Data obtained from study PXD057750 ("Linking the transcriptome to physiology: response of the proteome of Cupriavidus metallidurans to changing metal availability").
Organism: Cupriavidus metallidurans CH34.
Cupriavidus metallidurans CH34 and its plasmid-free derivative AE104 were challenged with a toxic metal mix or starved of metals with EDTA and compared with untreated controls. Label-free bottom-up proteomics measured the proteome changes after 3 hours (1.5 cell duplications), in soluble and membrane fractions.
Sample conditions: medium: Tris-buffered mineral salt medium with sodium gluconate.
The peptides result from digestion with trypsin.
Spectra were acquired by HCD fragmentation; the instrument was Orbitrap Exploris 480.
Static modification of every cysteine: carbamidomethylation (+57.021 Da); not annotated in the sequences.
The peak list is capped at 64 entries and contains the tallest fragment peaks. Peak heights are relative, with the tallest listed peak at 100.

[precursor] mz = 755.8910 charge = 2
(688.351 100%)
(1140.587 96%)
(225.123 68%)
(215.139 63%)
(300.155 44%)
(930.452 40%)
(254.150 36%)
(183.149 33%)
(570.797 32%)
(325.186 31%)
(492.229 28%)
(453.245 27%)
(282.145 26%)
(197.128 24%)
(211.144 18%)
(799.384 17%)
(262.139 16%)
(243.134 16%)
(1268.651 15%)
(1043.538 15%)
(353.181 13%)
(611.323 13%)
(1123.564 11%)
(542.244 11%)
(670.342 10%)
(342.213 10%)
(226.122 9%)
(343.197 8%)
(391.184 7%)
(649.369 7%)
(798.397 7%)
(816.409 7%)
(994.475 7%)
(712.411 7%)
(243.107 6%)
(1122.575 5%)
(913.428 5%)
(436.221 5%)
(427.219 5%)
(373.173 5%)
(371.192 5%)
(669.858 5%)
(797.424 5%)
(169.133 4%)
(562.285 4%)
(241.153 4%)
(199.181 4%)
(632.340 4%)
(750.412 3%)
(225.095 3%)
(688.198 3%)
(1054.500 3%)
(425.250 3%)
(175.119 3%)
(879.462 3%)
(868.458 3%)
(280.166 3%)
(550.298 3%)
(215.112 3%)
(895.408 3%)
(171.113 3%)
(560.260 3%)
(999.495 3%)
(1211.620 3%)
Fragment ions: 262.14 = y2, 391.18 = y3, 492.23 = y4, 688.35 = y6, 816.41 = y7, 930.45 = y8, 1043.54 = y9, 1140.59 = y10, 570.80 = y10^2+, 1211.62 = y11, 1268.65 = y12, 243.13 = b2, 300.16 = b3, 371.19 = b4, 373.17 = y3-H2O, 670.34 = y6-H2O, 798.40 = y7-H2O, 799.38 = y7-NH3, 913.43 = y8-NH3, 1122.58 = y10-H2O, 1123.56 = y10-NH3, 562.29 = y10-NH3^2+, 225.12 = b2-H2O, 282.15 = b3-H2O, 353.18 = b4-H2O, 215.14 = a2, 343.20 = a4, 169.13 = internal PV-CO, 171.11 = internal LG, 183.15 = internal PL-CO, 197.13 = internal PV, 211.14 = internal PL, 215.11 = internal NQ-CO, 243.11 = internal NQ, 325.19 = internal PLN, 427.22 = internal PVTE, 453.25 = internal PLNQ, 542.24 = internal PVTED, 550.30 = internal PLNQP, 649.37 = internal PLNQPV
Sequences that fit:
- ELGAPLNQPVTEDK: secure
Elemental formula: C65H107N17O24
Calculated mass: 1509.7675 Da
Mass error: -0.0 ppm
Intensity explained: 85%
Cleavages seen: 10 of 13
Source protein: Electron transfer flavoprotein-ubiquinone oxidoreductase (etfD, Q1LP94)
Residues: 82-95
Organism: Cupriavidus metallidurans
Precursor neutral mass: 1509.767 Da
Order not shown by the fragments: E1-L2, P9-V10, D13-K14